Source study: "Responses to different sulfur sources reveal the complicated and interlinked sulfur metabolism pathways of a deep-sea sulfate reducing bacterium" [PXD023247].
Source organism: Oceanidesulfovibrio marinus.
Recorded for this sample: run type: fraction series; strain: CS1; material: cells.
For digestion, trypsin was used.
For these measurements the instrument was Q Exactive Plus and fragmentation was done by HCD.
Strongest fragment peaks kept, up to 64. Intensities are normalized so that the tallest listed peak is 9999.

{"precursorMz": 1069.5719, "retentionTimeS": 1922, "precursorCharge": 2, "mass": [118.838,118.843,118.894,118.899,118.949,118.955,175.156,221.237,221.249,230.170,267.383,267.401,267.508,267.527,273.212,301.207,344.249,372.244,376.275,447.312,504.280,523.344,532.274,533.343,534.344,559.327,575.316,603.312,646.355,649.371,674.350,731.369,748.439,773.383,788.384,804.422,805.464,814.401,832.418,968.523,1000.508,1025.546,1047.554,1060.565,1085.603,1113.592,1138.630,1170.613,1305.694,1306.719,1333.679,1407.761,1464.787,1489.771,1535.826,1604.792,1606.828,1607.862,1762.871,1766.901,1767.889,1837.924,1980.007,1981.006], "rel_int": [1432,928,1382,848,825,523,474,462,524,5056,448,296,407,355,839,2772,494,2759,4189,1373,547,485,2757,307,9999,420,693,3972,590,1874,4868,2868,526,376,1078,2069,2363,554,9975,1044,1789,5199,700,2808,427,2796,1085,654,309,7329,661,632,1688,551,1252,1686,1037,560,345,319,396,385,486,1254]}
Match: [TMT6plex]-AAC[Carbamidomethyl]AAGTPAIGYGVDSAK[TMT6plex]
Match confidence: near certain
Precursor mass error: +2.3 ppm; Bonds covered: 16 of 17; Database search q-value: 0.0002; Order not fixed by the main ion series: P8-A9
Explained peaks:
376.275 → y1
447.312 → y2
534.344 → y3
649.371 → y4
748.439 → y5
805.464 → y6
968.523 → y7
1025.546 → y8
1138.630 → y9
1306.719 → y11
1407.761 → y12
1464.787 → y13
1535.826 → y14
1766.901 → y16
1837.924 → y17
301.207 → b1
372.244 → b2
532.274 → b3
603.312 → b4
674.350 → b5
731.369 → b6
832.418 → b7
1000.508 → b9
1113.592 → b10
1170.613 → b11
1333.679 → b12
1489.771 → b14
1604.792 → b15
1762.871 → b17
814.401 → b7-18
273.212 → a1
344.249 → a2
504.280 → a3
575.316 → a4
646.355 → a5
804.422 → a7
1085.603 → a10
1060.565 → precursor-18^2+
230.170 → cleaved tag
1767.889 → y16 isotope